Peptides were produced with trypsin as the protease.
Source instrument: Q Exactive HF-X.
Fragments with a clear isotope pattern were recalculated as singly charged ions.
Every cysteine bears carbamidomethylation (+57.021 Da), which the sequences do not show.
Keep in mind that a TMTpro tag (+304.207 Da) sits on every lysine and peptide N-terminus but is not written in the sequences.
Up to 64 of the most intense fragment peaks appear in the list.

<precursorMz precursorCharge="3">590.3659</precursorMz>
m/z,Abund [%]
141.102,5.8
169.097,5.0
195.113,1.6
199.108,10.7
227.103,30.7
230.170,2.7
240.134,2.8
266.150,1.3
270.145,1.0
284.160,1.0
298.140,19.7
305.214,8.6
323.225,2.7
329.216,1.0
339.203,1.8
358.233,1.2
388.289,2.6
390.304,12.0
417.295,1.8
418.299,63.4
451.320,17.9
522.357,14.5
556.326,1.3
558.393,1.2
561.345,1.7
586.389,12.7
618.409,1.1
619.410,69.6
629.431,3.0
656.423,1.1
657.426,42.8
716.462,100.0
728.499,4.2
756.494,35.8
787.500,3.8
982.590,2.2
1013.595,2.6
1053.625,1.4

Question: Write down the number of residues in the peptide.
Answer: Length: 12 residues.

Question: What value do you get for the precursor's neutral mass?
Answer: Neutral mass = 3 × (m/z − 1.00728) = 1768.076 Da.

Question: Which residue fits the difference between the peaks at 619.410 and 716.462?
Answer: With a residue mass of 97.053, proline (P) matches the gap of 97.052.

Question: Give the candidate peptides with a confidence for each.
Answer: IPAAVPEAPPAK
Confidence in the match: 99%

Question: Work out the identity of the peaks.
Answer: {"internal PA-CO": 141.10, "internal PA": 169.10, "internal PP": 195.11, "internal PE-CO": 199.11, "internal PE": 227.10, "internal PAA": 240.13, "internal APP": 266.15, "internal PEA": 298.14, "cleaved tag": 305.21, "internal PAAV": 339.20, "a1+": 390.30, "b1+": 418.30, "y1+": 451.32, "y2+": 522.36, "a3+": 558.39, "b3+": 586.39, "y3+": 619.41, "a4+": 629.43, "b4+": 657.43, "y4+": 716.46, "a5+": 728.50, "b5+": 756.49, "y5+": 787.50, "b7+": 982.59, "y7+": 1013.60, "b8+": 1053.63}

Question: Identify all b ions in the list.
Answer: b1, b3, b4, b5, b7 and b8.

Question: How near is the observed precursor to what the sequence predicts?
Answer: Theoretical m/z = 590.3654, thus error = +0.8 ppm.